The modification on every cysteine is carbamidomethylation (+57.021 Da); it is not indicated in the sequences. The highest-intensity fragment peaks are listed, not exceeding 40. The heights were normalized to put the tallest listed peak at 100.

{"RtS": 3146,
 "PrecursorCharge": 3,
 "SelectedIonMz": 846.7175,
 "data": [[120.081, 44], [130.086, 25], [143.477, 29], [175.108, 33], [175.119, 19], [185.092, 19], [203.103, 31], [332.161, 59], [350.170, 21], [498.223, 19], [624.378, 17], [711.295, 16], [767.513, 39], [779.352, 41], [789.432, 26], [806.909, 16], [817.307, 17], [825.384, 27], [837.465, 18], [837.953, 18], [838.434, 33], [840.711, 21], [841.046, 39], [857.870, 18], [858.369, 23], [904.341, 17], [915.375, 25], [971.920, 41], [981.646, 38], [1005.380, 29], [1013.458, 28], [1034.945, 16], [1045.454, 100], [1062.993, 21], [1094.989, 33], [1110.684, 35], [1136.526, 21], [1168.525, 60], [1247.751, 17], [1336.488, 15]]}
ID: TTFVFLDHLKDTDTSGM(ox)DSTM(diox)K, 0.85
Modified residues: oxidation on M17 and dioxidation on M21 | Calculated mass: 2537.1302 Da | Intensity explained: 71% | Cleavages seen: 11 of 21 | Protein match: Chromosome condensation protein dpy-27 (dpy-27, P48996) | Residues: 675-696 | Organism: Caenorhabditis elegans | Measured neutral mass: 2537.131 Da
Marked peaks: 498.22 y(4) | 817.31 y(7) | 904.34 y(8) | 1005.38 y(9) | 1336.49 y(12) | 857.87 y(15)++ | 915.38 y(16)++ | 971.92 y(17)++ | 1045.45 y(18)++ | 1094.99 y(19)++ | 1168.53 y(20)++ | 779.35 y(20)+++ | 203.10 b(2) | 350.17 b(3) | 130.09 y(1)-NH3 | 1013.46 y(18)-CH4SO++ | 1062.99 y(19)-CH4SO++ | 1136.53 y(20)-CH4SO++ | 185.09 b(2)-H2O | 332.16 b(3)-H2O | 175.11 a(2) | 825.38 precursor-CH4SO+++ | 840.71 precursor-H2O+++ | 841.05 precursor-NH3+++ | 120.08 immonium F | 858.37 y(15)++ 13C

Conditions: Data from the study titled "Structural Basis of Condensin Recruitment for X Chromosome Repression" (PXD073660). Taxonomy: Caenorhabditis elegans. Recombinant proteins cross-linked with 0.5 mM BS3, cross-linked bands excised from SDS-PAGE, in-gel trypsin digest; Vanquish Neo with 50 cm µPAC Neo column, 60 min gradient; Orbitrap Ascend DDA, stepped HCD. Experimental condition: treatment: BS3 cross-linking; dose: 0.5 mM BS3; extract: in-gel trypsin digest of cross-linked bands. Protein digestion was performed with trypsin. MS used: Orbitrap Ascend.